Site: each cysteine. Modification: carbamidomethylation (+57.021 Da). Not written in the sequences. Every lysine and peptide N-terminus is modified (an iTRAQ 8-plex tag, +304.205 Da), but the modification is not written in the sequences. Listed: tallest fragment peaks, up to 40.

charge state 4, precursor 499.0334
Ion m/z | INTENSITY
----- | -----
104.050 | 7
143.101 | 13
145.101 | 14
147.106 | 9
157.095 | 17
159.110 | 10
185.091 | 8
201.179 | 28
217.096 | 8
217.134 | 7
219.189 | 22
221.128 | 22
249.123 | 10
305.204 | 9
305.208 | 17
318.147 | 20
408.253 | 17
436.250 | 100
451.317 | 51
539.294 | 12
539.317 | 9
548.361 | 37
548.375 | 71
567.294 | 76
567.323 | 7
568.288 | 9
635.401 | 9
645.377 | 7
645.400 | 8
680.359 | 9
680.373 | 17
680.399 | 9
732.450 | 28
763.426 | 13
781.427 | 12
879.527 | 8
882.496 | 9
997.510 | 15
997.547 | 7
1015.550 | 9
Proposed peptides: {"MMLTFSVFPSPK": "almost certain"}
Elemental formula: C79[13C]14H149N19[15N]2O22S2 | Mass error: +0.4 ppm | Measured neutral mass: 1992.104 Da | Residues whose order the peaks leave open: F5-V7
Peak labels:
m/z 104.050: imm(M)
m/z 157.095: internal PS-CO
m/z 185.091: internal PS
m/z 221.128: internal TF-CO
m/z 249.123: internal TF
m/z 408.253: a1+
m/z 436.250: b1+
m/z 451.317: y1+
m/z 539.294: a2+
m/z 548.375: y2+
m/z 567.294: b2+
m/z 635.401: y3+
m/z 680.373: b3+
m/z 732.450: y4+
m/z 763.426: b4-H2O+
m/z 781.427: b4+
m/z 879.527: y5+
m/z 997.510: b6-H2O+

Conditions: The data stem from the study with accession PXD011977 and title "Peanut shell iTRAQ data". Sample organism: Arachis hypogaea. The sample: run type: fraction series; material: shell; extract: high-pH reversed-phase peptide fraction; itraq channels: mixed treatment conditions. Digestion enzyme: trypsin. MS used: TripleTOF 5600.